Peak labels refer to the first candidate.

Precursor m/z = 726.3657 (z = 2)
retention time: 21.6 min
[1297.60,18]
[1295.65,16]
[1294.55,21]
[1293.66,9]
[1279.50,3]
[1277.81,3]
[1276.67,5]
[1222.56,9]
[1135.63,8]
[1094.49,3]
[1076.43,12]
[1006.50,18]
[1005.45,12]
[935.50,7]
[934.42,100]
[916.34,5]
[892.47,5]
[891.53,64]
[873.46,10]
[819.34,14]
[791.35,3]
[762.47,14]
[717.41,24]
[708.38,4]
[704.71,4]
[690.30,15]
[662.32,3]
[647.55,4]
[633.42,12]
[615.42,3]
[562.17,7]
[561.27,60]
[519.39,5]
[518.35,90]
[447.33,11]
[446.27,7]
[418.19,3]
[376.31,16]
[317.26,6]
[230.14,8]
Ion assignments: b1 = 317.26 | y1 = 376.31 | a2 = 418.19 | b2 = 446.27 | y2 = 447.33 | y3 = 518.35 | y3 isotope = 519.39 | b3 = 561.27 | b3 isotope = 562.17 | y4-18 = 615.42 | y4 = 633.42 | a4 = 662.32 | b4 = 690.30 | precursor-18^2 = 717.41 | y5 = 762.47 | a5 = 791.35 | b5 = 819.34 | y6-18 = 873.46 | y6 = 891.53 | y6 isotope = 892.47 | b6-18 = 916.34 | b6 = 934.42 | b6 isotope = 935.50 | b7 = 1005.45 | y7 = 1006.50 | b8 = 1076.43 | y8 = 1135.63
Interpretation: (tmt)-SEDEEDAAK(tmt)
ID confidence: very strong
Precursor error: -1.7 ppm
Cleavages seen: 8 of 8
Protein: RNA 3'-terminal phosphate cyclase (RTCA, O00442)
Taxon: Homo sapiens
Observed mass: 1450.717 Da

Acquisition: The sample comes from Homo sapiens. Experimental condition: fraction: 2. Protease for the digest: trypsin. Fragmentation: CID; instrument: Orbitrap Fusion Lumos. The fragment scans are low resolution (about ±0.5 m/z).